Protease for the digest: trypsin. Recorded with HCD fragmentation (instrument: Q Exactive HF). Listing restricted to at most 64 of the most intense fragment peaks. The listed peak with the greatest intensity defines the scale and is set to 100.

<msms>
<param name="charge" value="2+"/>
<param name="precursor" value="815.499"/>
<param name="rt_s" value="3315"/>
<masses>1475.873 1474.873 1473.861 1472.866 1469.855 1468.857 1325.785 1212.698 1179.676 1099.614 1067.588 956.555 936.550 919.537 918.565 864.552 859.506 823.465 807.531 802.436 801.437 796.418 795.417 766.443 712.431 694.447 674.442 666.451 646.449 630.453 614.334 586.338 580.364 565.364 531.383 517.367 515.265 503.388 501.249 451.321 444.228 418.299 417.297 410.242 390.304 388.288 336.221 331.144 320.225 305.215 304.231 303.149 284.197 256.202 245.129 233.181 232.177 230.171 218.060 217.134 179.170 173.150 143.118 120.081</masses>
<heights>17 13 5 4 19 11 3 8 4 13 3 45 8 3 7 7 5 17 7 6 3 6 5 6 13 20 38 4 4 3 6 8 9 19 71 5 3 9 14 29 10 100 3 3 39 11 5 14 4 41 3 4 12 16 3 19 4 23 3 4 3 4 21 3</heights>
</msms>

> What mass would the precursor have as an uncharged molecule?
1628.983 Da [(m/z − 1.00728) × 2].

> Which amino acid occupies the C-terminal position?
Lysine, written K.

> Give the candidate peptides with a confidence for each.
[+304.2071]-LIE[+14.0157]PFFNK[+304.2071] - 0.90

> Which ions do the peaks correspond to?
y1: 451.32
y2: 565.36
y3: 712.43
y4: 859.51
y5: 956.56
y6: 1099.61
y7: 1212.70
b1: 418.30
b2: 531.38
b3: 674.44
b5: 918.57
b7: 1179.68
a1: 390.30
a2: 503.39
a3: 646.45
PF-CO internal: 217.13
PF internal: 245.13
Imm-F: 120.08
cleaved tag: 305.22

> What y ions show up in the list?
y1, y2, y3, y4, y5, y6 and y7.